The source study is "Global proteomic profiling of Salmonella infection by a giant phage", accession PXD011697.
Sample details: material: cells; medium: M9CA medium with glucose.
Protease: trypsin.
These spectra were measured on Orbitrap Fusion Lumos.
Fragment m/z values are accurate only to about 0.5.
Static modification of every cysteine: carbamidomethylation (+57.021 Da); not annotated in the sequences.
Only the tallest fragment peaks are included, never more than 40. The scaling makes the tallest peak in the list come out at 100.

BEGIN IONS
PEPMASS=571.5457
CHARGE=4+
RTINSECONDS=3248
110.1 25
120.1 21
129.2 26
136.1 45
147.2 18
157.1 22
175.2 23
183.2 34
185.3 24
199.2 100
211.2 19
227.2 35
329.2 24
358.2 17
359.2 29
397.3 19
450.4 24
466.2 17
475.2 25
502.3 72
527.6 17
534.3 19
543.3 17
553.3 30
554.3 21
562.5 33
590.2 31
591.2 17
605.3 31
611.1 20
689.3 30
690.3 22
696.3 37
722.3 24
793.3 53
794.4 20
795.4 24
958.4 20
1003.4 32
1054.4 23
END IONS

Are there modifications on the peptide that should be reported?
The answer is no.

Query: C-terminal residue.
The residue is arginine (R).

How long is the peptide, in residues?
The peptide has 21 residues.

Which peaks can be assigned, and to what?
110.1 is imm(H), 136.1 is imm(Y), 157.1 is y1-H2O, 175.2 is y1, 199.2 is a2, 227.2 is b2, 329.2 is y3, 397.3 is y7²⁺, 466.2 is y4, 502.3 is y9²⁺, 590.2 is b5, 611.1 is y17³⁺, 689.3 is b13²⁺, 722.3 is y6, 793.3 is y7, 794.4 is y7 iso1, 1003.4 is y9

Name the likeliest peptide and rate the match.
#1 LLPEHAVAYDGNPLAQQHGPR | 99%

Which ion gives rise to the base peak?
Ion a2 is the peak at m/z 199.2: the first 2 residues (LL), charge 1+, minus CO.